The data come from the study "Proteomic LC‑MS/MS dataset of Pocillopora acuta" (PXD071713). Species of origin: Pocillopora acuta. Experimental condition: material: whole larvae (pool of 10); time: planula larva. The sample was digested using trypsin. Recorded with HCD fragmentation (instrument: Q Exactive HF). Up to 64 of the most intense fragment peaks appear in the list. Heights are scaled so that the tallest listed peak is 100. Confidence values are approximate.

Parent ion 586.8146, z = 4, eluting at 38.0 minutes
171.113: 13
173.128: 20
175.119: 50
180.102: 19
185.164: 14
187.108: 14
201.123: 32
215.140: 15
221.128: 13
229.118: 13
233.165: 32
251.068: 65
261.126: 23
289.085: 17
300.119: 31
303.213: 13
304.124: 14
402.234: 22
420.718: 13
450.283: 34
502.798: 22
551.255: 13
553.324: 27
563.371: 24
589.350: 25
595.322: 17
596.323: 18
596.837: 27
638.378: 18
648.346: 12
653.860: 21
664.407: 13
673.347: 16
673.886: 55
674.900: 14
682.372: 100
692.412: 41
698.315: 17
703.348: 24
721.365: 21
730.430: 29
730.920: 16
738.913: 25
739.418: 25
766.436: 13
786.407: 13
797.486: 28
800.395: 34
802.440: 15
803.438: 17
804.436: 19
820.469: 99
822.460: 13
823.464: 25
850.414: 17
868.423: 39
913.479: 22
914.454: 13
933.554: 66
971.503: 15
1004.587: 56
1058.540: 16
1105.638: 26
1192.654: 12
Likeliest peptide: GLKM[Oxidation]SSTFIGNSTAIQELFKR [0.99]
Modifications: oxidation on M4
Mass error: +1.5 ppm
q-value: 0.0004
Measured neutral mass: 2343.229 Da
Annotated peaks:
| m/z | ion |
|---|---|
| 171.113 | b_2 |
| 175.119 | y_1 |
| 303.213 | y_2 |
| 450.283 | y_3 |
| 502.798 | y_8++ |
| 553.324 | y_9++ |
| 563.371 | y_4 |
| 596.837 | y_10++ |
| 653.860 | y_11++ |
| 682.372 | y_12++ |
| 692.412 | y_5 |
| 703.348 | b_7-H2O |
| 721.365 | b_7 |
| 738.913 | y_13++ |
| 739.418 | y_13++ M+1 |
| 803.438 | y_6-NH3 |
| 820.469 | y_6 |
| 850.414 | b_8-H2O |
| 868.423 | b_8 |
| 933.554 | y_7 |
| 1004.587 | y_8 |
| 1105.638 | y_9 |